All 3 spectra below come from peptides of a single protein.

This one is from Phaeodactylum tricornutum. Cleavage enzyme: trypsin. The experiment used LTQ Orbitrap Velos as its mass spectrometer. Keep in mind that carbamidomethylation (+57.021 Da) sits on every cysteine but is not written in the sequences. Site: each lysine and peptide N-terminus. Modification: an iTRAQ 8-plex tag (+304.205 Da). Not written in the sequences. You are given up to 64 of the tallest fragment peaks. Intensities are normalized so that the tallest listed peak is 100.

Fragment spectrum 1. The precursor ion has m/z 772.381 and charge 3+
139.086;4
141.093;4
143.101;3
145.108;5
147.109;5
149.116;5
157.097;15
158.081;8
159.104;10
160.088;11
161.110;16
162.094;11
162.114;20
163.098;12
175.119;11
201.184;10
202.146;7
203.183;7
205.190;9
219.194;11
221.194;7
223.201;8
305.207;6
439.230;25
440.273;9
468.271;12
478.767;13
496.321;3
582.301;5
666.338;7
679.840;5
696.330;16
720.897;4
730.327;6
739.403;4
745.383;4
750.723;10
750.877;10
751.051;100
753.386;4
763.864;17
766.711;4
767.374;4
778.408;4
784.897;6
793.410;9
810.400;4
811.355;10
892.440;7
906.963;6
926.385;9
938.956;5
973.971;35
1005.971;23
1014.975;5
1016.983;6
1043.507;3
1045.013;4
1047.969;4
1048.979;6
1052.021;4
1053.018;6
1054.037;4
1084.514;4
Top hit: YM[Oxidation]DQVKDDAADTYR (high)
Marked peaks:
139.086;4 "?"
141.093;4 "?"
143.101;3 "?"
145.108;5 "?"
147.109;5 "?"
149.116;5 "?"
157.097;15 "?"
158.081;8 "?"
159.104;10 "?"
160.088;11 "?"
161.110;16 "?"
162.094;11 "?"
162.114;20 "?"
163.098;12 "?"
175.119;11 "y1"
201.184;10 "?"
202.146;7 "?"
203.183;7 "?"
205.190;9 "?"
219.194;11 "?"
221.194;7 "?"
223.201;8 "?"
305.207;6 "?"
439.230;25 "y3"
440.273;9 "a1"
468.271;12 "b1"
478.767;13 "?"
496.321;3 "?"
582.301;5 "?"
666.338;7 "b3-64"
679.840;5 "y9^2+"
696.330;16 "y6"
720.897;4 "?"
730.327;6 "b3"
739.403;4 "?"
745.383;4 "?"
750.723;10 "?"
750.877;10 "?"
751.051;100 "p-64^3+"
753.386;4 "?"
763.864;17 "?"
766.711;4 "p-17^3+"
767.374;4 "?"
778.408;4 "?"
784.897;6 "y11-17^2+"
793.410;9 "y11^2+"
810.400;4 "b8^2+"
811.355;10 "y7"
892.440;7 "?"
906.963;6 "?"
926.385;9 "y8"
938.956;5 "b11^2+"
973.971;35 "?"
1005.971;23 "?"
1014.975;5 "?"
1016.983;6 "?"
1043.507;3 "?"
1045.013;4 "?"
1047.969;4 "?"
1048.979;6 "?"
1052.021;4 "?"
1053.018;6 "?"
1054.037;4 "?"
1084.514;4 "?"

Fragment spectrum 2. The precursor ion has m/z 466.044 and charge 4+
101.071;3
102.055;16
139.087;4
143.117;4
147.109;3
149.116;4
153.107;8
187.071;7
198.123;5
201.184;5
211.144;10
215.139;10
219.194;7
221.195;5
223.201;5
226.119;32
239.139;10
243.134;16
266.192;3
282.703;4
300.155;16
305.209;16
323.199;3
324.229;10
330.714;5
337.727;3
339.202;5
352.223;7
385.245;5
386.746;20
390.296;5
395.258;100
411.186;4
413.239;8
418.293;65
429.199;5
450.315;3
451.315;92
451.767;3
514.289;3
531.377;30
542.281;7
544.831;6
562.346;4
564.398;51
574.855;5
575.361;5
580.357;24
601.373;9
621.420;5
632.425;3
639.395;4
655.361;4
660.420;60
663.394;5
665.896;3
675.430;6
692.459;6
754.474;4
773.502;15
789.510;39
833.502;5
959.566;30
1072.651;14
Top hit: ILEIEGLPQLK (high)
Marked peaks:
101.071;3 "immonium Q"
102.055;16 "immonium E"
139.087;4 "?"
143.117;4 "?"
147.109;3 "?"
149.116;4 "?"
153.107;8 "?"
187.071;7 "EG internal"
198.123;5 "PQ-28 internal"
201.184;5 "?"
211.144;10 "LP internal"
215.139;10 "LE-28 internal"
219.194;7 "?"
221.195;5 "?"
223.201;5 "?"
226.119;32 "PQ internal"
239.139;10 "?"
243.134;16 "LE internal"
266.192;3 "?"
282.703;4 "y2^2+"
300.155;16 "IEG internal"
305.209;16 "whole tag"
323.199;3 "?"
324.229;10 "?"
330.714;5 "?"
337.727;3 "?"
339.202;5 "LPQ internal"
352.223;7 "?"
385.245;5 "?"
386.746;20 "y4-17^2+"
390.296;5 "a1"
395.258;100 "y4^2+"
411.186;4 "?"
413.239;8 "IEGL internal"
418.293;65 "b1"
429.199;5 "?"
450.315;3 "?"
451.315;92 "y1"
451.767;3 "?"
514.289;3 "?"
531.377;30 "b2"
542.281;7 "?"
544.831;6 "y7^2+"
562.346;4 "?"
564.398;51 "y2"
574.855;5 "?"
575.361;5 "?"
580.357;24 "?"
601.373;9 "y8^2+"
621.420;5 "?"
632.425;3 "a3"
639.395;4 "?"
655.361;4 "?"
660.420;60 "b3"
663.394;5 "?"
665.896;3 "y9^2+"
675.430;6 "y3-17"
692.459;6 "y3"
754.474;4 "?"
773.502;15 "b4"
789.510;39 "y4"
833.502;5 "?"
959.566;30 "b6"
1072.651;14 "b7"

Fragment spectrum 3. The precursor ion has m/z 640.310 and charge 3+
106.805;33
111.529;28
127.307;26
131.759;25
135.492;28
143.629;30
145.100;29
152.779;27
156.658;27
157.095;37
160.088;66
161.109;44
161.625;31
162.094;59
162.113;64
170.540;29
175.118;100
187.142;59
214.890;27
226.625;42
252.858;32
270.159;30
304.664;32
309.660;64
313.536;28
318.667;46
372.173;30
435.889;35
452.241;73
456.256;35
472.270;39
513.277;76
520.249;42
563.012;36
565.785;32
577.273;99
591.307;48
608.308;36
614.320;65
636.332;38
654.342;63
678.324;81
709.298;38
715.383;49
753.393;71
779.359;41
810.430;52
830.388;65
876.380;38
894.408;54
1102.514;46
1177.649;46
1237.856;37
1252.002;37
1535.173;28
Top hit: M[Oxidation]TTVGSQDTTGPM[Oxidation]TR (high)
Marked peaks:
106.805;33 "?"
111.529;28 "?"
127.307;26 "?"
131.759;25 "?"
135.492;28 "?"
143.629;30 "?"
145.100;29 "?"
152.779;27 "?"
156.658;27 "?"
157.095;37 "?"
160.088;66 "?"
161.109;44 "?"
161.625;31 "?"
162.094;59 "?"
162.113;64 "?"
170.540;29 "?"
175.118;100 "y1"
187.142;59 "?"
214.890;27 "?"
226.625;42 "?"
252.858;32 "?"
270.159;30 "?"
304.664;32 "?"
309.660;64 "?"
313.536;28 "?"
318.667;46 "?"
372.173;30 "?"
435.889;35 "?"
452.241;73 "b1"
456.256;35 "y4-64"
472.270;39 "?"
513.277;76 "y5-64"
520.249;42 "y4"
563.012;36 "?"
565.785;32 "?"
577.273;99 "y5"
591.307;48 "?"
608.308;36 "?"
614.320;65 "y6-64"
636.332;38 "b3-18"
654.342;63 "b3"
678.324;81 "y6"
709.298;38 "?"
715.383;49 "?"
753.393;71 "b4"
779.359;41 "y7"
810.430;52 "b5"
830.388;65 "?"
876.380;38 "y8-18"
894.408;54 "y8"
1102.514;46 "?"
1177.649;46 "?"
1237.856;37 "?"
1252.002;37 "?"
1535.173;28 "?"

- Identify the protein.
  Aconitate hydratase B (PHATRDRAFT_26290, B7FUR4).

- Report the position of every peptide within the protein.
  MTTVGSQDTTGPMTR (521-535), ILEIEGLPQLK (691-701), YMDQVKDDAADTYR (942-955).

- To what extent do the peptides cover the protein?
  4%, that is 40 of 989 residues.